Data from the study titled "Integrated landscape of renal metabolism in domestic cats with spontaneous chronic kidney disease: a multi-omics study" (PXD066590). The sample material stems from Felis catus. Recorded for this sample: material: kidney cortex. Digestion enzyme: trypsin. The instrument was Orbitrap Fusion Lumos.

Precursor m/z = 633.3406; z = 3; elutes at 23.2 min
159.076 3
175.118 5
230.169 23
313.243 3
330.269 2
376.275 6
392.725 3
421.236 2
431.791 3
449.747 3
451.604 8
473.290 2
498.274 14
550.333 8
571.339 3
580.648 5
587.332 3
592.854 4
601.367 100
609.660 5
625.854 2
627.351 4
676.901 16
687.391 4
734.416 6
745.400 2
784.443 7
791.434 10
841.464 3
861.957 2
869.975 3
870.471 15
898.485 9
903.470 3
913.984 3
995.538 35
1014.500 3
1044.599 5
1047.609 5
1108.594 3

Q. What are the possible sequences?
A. ASGTNDK(tmt)PGGPHYVLR (prob. 99%)

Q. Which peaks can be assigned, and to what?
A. 995.538 y9, 230.169 cleaved tag, 676.901 y10^2, 870.471 y14^2, 498.274 y9^2, 791.434 y12^2, 898.485 y8, 550.333 y4, 784.443 y6, 734.416 y11^2, 580.648 y14^3, 609.660 y15^3, 175.118 y1, 687.391 y5, 841.464 y7, 159.076 b2, 903.470 b7, 392.725 y6^2, 449.747 y8^2, 587.332 internal-NDK(tmt), 913.984 y15^2, 473.290 internal-DK(tmt), 861.957 y14-17^2, 421.236 y7^2